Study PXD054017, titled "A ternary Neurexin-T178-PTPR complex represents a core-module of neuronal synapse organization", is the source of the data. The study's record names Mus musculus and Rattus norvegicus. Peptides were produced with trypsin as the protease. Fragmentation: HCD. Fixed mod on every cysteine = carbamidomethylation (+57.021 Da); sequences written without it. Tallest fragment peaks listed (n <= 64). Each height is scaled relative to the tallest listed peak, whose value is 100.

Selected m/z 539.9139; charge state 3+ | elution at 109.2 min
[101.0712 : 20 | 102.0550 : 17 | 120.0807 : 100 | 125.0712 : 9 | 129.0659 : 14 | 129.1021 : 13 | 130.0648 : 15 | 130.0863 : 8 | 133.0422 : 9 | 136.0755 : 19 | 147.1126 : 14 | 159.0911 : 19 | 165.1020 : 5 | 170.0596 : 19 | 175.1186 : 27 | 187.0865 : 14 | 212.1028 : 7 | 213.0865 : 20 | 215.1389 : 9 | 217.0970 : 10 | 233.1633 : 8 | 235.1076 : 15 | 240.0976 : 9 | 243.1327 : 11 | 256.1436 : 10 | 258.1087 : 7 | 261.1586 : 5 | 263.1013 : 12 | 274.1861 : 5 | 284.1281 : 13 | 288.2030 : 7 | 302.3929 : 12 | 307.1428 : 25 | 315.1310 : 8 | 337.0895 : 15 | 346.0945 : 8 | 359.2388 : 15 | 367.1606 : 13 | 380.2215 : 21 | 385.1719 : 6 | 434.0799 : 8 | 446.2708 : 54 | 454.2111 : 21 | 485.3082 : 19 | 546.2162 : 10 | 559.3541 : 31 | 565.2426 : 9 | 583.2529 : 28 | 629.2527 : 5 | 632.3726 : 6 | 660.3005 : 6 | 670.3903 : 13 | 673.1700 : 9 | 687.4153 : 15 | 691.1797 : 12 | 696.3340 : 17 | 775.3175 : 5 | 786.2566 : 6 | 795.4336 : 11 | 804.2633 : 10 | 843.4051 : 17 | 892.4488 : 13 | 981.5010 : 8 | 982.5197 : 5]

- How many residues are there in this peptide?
  The peptide is 13 residues long.

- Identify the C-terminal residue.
  Lysine (K)

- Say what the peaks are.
  imm F (120.0807); y4 (583.2529); y2 (307.1428); y3 (454.2111); imm Q (101.0712); imm E (102.0550); y5 (696.3340); y6 (843.4051); a2 (235.1076); y1 (147.1126); y1-H2O (129.1021); internal PDA (284.1281); b2 (263.1013); b5 (546.2162); imm C(cam) (133.0422); y4-H2O (565.2426); y1-NH3 (130.0863); internal PDAT (385.1719); internal PDATQF (660.3005); b6-H2O (629.2527); b7 (775.3175)

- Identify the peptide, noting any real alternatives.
  FDPDATQFIEFCK (confident)

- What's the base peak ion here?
  The ion at m/z 120.0807 is imm F, corresponding to the immonium ion of phenylalanine.

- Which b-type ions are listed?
  b2, b5 and b7.